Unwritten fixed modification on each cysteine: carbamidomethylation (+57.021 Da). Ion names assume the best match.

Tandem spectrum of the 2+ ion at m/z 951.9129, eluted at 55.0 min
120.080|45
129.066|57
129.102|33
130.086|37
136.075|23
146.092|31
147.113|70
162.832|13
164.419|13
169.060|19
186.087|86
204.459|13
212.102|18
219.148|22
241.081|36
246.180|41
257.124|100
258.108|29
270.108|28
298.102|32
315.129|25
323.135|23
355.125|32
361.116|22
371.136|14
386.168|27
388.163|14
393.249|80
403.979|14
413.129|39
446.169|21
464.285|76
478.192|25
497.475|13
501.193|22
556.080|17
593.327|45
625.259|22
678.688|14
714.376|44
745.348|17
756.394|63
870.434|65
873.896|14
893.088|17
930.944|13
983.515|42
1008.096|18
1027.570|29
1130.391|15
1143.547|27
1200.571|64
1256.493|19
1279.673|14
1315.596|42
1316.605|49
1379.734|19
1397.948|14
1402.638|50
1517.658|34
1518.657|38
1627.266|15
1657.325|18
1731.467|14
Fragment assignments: 257.12 = b3, 186.09 = int. GQ, 393.25 = y3, 464.29 = y4, 147.11 = y1, 870.43 = y7, 1200.57 = y10, 756.39 = y6, 129.07 = b2, 1402.64 = y12, 1316.61 = y11 iso1, 593.33 = y5, 120.08 = imm(F), 1315.60 = y11, 983.52 = y8, 246.18 = y2, 1518.66 = y13 iso1, 130.09 = y1-NH3, 1517.66 = y13, 129.10 = y1-H2O, 258.11 = int. QE, 1143.55 = y9, 386.17 = b4, 478.19 = int. NYEA, 315.13 = int. GQE, 136.08 = imm(Y), 501.19 = b5, 446.17 = int. N(deam)GCI, 388.16 = int. CIN
Possible identities: {"AGQEDSN(deam)GCINYEAFVK": 0.99}
Modifications: deamidation on N7; Precursor mass error: +0.6 ppm; Cleavages seen: 15 of 16

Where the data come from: Sample source (organism): Homo sapiens. Sample details: clinical group: histologically normal; time: adult; material: heart; extract: basic reversed-phase peptide fractionation; method: basic reversed-phase fractionation, LTQ Orbitrap Elite; fraction: 01. Method used for fragmentation: HCD.